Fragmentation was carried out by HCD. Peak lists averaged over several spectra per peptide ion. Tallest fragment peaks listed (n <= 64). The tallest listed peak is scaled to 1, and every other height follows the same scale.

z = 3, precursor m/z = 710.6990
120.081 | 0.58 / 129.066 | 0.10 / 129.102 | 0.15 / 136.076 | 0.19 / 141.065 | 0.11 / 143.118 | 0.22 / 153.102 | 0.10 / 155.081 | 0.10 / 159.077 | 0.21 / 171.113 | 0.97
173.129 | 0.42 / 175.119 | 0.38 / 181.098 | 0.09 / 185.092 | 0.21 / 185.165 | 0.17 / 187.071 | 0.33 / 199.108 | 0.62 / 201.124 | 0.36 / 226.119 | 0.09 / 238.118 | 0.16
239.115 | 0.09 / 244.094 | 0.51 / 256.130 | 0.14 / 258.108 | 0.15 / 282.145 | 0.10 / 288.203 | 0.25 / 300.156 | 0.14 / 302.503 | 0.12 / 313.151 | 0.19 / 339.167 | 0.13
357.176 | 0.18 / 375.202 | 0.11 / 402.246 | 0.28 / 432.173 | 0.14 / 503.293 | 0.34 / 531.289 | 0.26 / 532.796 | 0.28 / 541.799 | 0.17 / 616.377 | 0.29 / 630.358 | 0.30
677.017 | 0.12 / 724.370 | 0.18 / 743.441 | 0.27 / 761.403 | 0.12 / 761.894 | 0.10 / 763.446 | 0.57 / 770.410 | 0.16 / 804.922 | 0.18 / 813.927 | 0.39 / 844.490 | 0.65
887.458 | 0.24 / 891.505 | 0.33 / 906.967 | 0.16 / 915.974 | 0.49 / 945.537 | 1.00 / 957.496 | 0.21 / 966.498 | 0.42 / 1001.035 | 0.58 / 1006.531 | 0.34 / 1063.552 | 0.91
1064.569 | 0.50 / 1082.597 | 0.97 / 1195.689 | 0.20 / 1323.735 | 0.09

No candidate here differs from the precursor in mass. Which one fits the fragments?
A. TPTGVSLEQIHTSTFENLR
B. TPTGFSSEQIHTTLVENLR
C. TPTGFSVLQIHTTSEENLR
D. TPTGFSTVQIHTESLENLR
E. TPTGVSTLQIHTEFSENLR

Answer: B

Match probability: 99%
Fragment assignments: immonium F at 120.081; TG-H2O internal at 141.065; TG internal at 159.077; a2 at 171.113; y1 at 175.119; b2-H2O at 181.098; b2 at 199.108; PTG-H2O internal at 238.118; HT internal at 239.115; EN internal at 244.094; PTG internal at 256.130; EQ internal at 258.108; b3-H2O at 282.145; y2 at 288.203; b3 at 300.156; b4-H2O at 339.167; b4 at 357.176; y3 at 402.246; SSEQ internal at 432.173; y4 at 531.289; y9-H2O²⁺ at 532.796; y9²⁺ at 541.799; y5 at 630.358; y18³⁺ at 677.017; y6 at 743.441; y13-H2O²⁺ at 761.403; y13-NH3²⁺ at 761.894; y13²⁺ at 770.410; y14-H2O²⁺ at 804.922; y14²⁺ at 813.927; y7 at 844.490; y15²⁺ at 887.458; y16-H2O²⁺ at 906.967; y16²⁺ at 915.974; y8 at 945.537; y17-H2O²⁺ at 957.496; y17²⁺ at 966.498; y9 at 1082.597; y10 at 1195.689; y11 at 1323.735